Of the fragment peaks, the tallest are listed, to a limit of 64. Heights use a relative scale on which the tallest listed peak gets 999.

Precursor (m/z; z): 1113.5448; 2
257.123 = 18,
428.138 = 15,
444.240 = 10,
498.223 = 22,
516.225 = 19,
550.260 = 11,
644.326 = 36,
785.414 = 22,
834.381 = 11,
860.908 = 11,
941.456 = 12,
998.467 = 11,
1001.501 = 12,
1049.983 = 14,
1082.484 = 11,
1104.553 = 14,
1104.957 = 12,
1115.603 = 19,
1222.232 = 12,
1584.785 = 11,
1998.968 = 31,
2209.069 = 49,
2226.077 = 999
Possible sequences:
1) EVSEAKPEASLGDAGPPEESVK (60%)
2) anything else (40%)
Matched peaks:
- 444.240: y4-H2O
- 498.223: b5-H2O
- 516.225: b5
- 644.326: b6
- 785.414: y7
- 941.456: b9
- 1104.553: precursor-H2O 2+
- 2226.077: precursor

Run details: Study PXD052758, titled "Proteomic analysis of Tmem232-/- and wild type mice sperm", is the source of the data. Organism(s): Mus musculus. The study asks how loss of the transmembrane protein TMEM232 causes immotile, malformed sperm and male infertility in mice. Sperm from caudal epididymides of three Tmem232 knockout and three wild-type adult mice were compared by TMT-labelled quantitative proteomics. Sample conditions: material: sperm from caudal epididymis; time: 8 weeks old; multiplexed genotypes: Tmem232 knockout and wild type. Protease for the digest: trypsin. MS instrument: timsTOF Pro. Fragment peaks have been charge-reduced to 1+ wherever their charge could be determined.